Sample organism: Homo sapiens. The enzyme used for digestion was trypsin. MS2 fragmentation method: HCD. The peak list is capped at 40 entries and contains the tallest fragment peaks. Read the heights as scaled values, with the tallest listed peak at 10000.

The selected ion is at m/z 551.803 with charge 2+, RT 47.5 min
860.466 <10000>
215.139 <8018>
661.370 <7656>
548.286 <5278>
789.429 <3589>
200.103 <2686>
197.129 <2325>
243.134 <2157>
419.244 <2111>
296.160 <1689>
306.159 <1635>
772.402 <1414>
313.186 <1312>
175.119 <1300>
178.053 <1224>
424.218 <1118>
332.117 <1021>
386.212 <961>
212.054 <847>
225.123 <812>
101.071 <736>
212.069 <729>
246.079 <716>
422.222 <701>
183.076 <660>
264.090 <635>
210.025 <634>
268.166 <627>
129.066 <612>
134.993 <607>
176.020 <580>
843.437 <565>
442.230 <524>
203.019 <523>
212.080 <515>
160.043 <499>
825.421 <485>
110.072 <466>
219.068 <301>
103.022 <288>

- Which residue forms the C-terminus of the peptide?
  It is arginine (R).

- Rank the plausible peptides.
  EIAQLEIMR
Estimated probability: 99%

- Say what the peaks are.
  860.466 y7, 215.139 a2, 661.370 y5, 548.286 y4, 789.429 y6, 200.103 int AQ, 243.134 b2, 419.244 y3, 296.160 b3-H2O, 306.159 y2, 772.402 y6-NH3, 313.186 int IAQ, 175.119 y1, 424.218 b4-H2O, 386.212 y6-H2O^2+, 225.123 b2-H2O, 101.071 imm(Q), 422.222 y7-NH3^2+, 843.437 y7-NH3, 442.230 b4

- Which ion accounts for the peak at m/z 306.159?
  The identity of the m/z 306.159 peak is y2: the last 2 residues (MR), charge 1+.